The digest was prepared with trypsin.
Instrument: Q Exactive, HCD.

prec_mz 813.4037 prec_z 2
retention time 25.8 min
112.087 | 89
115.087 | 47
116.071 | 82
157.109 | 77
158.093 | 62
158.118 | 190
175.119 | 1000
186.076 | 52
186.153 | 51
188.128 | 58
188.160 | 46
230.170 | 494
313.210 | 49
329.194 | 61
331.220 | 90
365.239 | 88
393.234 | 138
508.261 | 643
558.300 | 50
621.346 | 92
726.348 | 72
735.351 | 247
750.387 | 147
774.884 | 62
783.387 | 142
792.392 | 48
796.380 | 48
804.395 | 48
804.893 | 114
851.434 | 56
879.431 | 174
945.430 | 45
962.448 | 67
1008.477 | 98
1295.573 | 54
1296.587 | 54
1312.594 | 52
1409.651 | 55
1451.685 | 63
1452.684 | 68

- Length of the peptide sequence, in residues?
  Peptide length = 11 residues.

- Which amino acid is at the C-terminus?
  The residue is arginine (R).

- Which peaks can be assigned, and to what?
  {"175.119": "y1 +R", "331.220": "y2 +R", "393.234": "b1 +[TMT6plex]-Y", "508.261": "b2 +D", "621.346": "b3 +I", "750.387": "b4 +E", "879.431": "b5 +E", "1008.477": "b6 +E", "1295.573": "b9 +GTE", "1451.685": "b10 +R", "726.348": "b10^2", "157.109": "y1-H2O", "158.093": "y1-NH3", "313.210": "y2-H2O", "365.239": "a1", "851.434": "a5", "804.395": "prec-H2O^2", "804.893": "prec-NH3^2", "112.087": "imm(R-NH3)", "230.170": "intact tag", "1296.587": "b9 M+1", "1452.684": "b10 M+1"}

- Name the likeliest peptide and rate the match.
  [TMT6plex]-YDIEEEGTERR
Estimated probability: 0.99

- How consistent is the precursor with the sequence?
  The theoretical m/z is 813.4021, which gives an error of +2.0 ppm.

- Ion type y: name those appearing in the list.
  y1 and y2.